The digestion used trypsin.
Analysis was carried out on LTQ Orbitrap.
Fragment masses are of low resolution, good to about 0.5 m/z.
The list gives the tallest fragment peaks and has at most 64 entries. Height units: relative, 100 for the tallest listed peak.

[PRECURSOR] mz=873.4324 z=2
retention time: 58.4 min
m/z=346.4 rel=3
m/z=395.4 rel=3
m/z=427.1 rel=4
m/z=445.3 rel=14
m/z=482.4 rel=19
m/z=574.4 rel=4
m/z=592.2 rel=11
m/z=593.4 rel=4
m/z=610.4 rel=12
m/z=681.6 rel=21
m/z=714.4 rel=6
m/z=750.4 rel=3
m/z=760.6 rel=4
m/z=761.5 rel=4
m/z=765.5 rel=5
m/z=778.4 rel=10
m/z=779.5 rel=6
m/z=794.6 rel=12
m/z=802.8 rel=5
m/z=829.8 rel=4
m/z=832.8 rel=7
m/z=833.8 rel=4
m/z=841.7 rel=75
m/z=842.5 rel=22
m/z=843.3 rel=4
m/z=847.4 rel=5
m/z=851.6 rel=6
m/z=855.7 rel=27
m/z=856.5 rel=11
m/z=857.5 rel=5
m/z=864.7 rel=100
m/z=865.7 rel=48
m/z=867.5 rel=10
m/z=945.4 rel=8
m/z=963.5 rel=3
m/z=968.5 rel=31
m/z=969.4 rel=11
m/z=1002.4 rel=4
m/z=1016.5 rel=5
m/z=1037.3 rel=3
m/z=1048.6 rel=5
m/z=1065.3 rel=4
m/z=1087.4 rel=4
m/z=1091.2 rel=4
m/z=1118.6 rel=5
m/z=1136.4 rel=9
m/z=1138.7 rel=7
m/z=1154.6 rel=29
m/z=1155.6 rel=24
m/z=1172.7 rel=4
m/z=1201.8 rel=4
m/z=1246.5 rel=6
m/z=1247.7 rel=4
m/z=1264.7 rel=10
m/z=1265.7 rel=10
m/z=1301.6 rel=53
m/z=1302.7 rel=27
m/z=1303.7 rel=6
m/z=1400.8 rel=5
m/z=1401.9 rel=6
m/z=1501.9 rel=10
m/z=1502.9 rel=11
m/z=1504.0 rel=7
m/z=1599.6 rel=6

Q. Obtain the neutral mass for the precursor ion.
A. The expression (m/z − 1.00728) × 2 evaluates to 1744.850 Da.

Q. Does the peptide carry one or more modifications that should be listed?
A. Yes; oxidation on M2.

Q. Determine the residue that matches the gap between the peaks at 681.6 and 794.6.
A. The gap equals 113.0 and corresponds to leucine or isoleucine (L/I), which has a residue mass of 113.1.

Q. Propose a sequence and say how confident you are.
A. PM(+15.99)TVFWSSLAQSFTK
ID confidence: 0.98

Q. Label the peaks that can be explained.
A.
- 346.4: b3
- 395.4: y3
- 445.3: b4
- 482.4: y4
- 574.4: b5-H2O
- 592.2: b5
- 610.4: y5
- 681.6: y6
- 750.4: a6
- 760.6: b6-H2O
- 778.4: b6
- 779.5: b6 M+1
- 794.6: y7
- 847.4: b7-H2O
- 864.7: prec-H2O^2+
- 968.5: y9
- 969.4: y9 M+1
- 1118.6: b10-H2O
- 1136.4: b10
- 1154.6: y10
- 1155.6: y10 M+1
- 1246.5: b11-H2O
- 1264.7: b11
- 1265.7: b11 M+1
- 1301.6: y11
- 1302.7: y11 M+1
- 1400.8: y12
- 1501.9: y13
- 1502.9: y13 M+1

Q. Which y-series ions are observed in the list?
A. y3, y4, y5, y6, y7, y9, y10, y11, y12 and y13.

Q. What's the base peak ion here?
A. m/z 864.7, ion prec-H2O^2+, the whole peptide after loss of water.

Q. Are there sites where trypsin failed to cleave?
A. Missed cleavages: none.